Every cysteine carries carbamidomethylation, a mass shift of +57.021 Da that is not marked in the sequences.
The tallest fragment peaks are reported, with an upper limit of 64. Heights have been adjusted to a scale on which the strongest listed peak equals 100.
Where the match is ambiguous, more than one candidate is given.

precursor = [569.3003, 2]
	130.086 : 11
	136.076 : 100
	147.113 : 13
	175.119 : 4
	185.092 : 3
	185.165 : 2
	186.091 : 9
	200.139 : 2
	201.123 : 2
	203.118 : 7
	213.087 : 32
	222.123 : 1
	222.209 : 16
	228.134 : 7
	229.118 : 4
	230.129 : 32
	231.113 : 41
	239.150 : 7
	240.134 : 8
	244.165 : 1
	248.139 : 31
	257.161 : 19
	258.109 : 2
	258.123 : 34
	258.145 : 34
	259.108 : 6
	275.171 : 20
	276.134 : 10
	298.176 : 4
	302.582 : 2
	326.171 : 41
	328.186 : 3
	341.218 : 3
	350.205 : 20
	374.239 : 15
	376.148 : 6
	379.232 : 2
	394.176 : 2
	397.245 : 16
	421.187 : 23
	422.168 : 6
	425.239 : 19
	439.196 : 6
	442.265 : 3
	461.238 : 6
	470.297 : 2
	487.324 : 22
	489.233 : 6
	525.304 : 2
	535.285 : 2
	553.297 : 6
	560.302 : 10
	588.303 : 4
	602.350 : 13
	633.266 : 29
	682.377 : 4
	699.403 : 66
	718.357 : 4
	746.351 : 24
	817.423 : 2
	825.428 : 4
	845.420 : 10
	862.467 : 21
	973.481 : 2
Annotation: y(1) at 147.113, y(2) at 275.171, y(3) at 374.239, y(4) at 487.324, y(4)++ at 244.165, y(5) at 602.350, y(6) at 699.403, y(6)++ at 350.205, y(7) at 862.467, b(2) at 276.134, b(3) at 439.196, y(1)-NH3 at 130.086, y(2)-H2O at 257.161, y(2)-NH3 at 258.145, y(4)-NH3 at 470.297, y(6)-NH3 at 682.377, b(2)-H2O at 258.123, b(2)-NH3 at 259.108, b(3)-H2O at 421.187, b(3)-NH3 at 422.168, b(5)-H2O at 633.266, b(6)-H2O at 746.351, b(7)-H2O at 845.420, b(8)-H2O at 973.481, a(2) at 248.139, int(PD-CO) at 185.092, int(VQ-CO) at 200.139, int(DL-CO) at 201.123, int(PD) at 213.087, int(VQ) at 228.134, int(DL) at 229.118, int(PDL) at 326.171, int(DLV) at 328.186, int(LVQ) at 341.218, int(YPD) at 376.148, int(PDLV) at 425.239, int(YPDL) at 489.233, int(PDLVQ) at 553.297, Imm-Y at 136.076
Assignment: QFYPDLVQK
Estimated probability: 99%
Other possibilities: n/a
Modified residues: none
Molecular formula: C54H80N12O15
Mass error: -0.5 ppm
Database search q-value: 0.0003
Measured neutral mass: 1136.586 Da
Stretches of unproven order: Q1-F2

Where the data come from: The biological material was derived from Cajanus cajan. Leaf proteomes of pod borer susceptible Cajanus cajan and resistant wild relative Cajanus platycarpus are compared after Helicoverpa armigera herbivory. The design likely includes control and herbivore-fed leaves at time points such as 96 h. Recorded for this sample: material: leaf. Enzyme: trypsin. Recorded on Q Exactive HF.